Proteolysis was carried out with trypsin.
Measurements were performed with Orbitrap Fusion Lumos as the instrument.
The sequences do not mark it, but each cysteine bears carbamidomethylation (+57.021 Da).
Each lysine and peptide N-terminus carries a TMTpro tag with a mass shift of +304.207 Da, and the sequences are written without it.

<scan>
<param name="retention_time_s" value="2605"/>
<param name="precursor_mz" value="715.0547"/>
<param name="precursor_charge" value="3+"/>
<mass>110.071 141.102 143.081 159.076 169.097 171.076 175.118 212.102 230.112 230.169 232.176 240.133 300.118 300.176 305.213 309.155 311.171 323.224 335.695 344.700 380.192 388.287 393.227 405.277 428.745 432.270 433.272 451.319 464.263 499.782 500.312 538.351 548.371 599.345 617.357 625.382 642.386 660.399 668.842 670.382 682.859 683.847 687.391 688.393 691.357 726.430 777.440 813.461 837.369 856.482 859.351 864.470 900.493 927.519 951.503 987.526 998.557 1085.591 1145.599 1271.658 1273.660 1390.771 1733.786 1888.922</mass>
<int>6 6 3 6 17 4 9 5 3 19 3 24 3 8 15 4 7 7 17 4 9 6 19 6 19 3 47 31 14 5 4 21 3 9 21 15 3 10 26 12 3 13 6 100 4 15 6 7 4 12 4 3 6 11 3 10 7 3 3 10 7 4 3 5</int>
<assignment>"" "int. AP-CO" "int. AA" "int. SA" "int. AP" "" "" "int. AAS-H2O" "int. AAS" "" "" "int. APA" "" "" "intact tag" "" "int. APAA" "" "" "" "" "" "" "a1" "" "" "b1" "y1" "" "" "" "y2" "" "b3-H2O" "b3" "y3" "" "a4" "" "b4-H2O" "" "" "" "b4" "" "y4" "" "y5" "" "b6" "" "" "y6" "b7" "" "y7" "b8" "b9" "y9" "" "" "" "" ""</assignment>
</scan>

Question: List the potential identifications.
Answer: QPSAPAAASASSSTSSK (0.99)

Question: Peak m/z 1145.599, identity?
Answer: The peak at m/z 1145.599 is y9: the last 9 residues (SASSSTSSK), charge 1+.

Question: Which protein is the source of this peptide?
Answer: Leucine-rich repeat-containing protein 41 (Lrrc41, Q8K1C9), residues 354 to 370.